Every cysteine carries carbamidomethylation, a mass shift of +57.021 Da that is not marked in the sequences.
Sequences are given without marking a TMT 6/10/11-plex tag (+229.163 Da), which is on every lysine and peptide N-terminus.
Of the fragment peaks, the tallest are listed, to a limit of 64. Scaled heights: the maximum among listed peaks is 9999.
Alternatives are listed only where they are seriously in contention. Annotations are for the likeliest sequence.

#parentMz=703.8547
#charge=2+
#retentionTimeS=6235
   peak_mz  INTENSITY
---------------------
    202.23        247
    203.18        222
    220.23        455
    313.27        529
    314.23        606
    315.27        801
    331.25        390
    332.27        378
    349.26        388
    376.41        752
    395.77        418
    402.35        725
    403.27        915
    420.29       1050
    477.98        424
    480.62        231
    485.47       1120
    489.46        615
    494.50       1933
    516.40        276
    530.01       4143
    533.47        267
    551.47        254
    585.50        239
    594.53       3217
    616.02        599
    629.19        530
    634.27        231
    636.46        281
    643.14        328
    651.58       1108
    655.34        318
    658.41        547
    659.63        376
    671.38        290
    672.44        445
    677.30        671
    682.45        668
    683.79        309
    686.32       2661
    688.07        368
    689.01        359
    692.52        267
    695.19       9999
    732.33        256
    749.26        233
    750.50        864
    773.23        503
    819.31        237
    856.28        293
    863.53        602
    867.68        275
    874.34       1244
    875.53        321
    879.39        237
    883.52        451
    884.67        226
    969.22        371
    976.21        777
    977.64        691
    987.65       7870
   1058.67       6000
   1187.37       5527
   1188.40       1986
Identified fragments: 202.23 y2-H2O | 220.23 y2 | 331.25 y3-H2O | 349.26 y3 | 403.27 y4-NH3 | 420.29 y4 | 516.40 y5-NH3 | 533.47 y5 | 658.41 b3 | 695.19 precursor-H2O++ | 732.33 y7-NH3 | 874.34 b5 | 875.53 b5 isotope | 987.65 b6 | 1058.67 b7
Plausible peptides:
- WIEDTIAENS, near certain, 99%
Elemental formula: C59[13C]4H96N13[15N]O22 | Calculated monoisotopic mass: 1405.6928 Da | Mass error: +1.4 ppm | Share of listed intensity explained: 43% | Bonds covered: 5 of 9 | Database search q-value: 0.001 | From protein: Kallikrein-1 (KLK1, P06870) | Location: 253-262 | Observed mass: 1405.695 Da

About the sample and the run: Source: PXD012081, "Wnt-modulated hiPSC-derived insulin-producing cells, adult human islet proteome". The origin of the sample is Homo sapiens. Sample conditions: run type: fraction series; material: hiPSC-derived pancreatic endocrine cells and adult pancreatic islets (mixed in TMT pool); extract: basic pH reversed-phase peptide fraction. Protease used: trypsin. The fragmentation method was CID, and the measurements were made on Orbitrap Fusion. Fragments were measured at unit resolution, so match them within 0.5 m/z.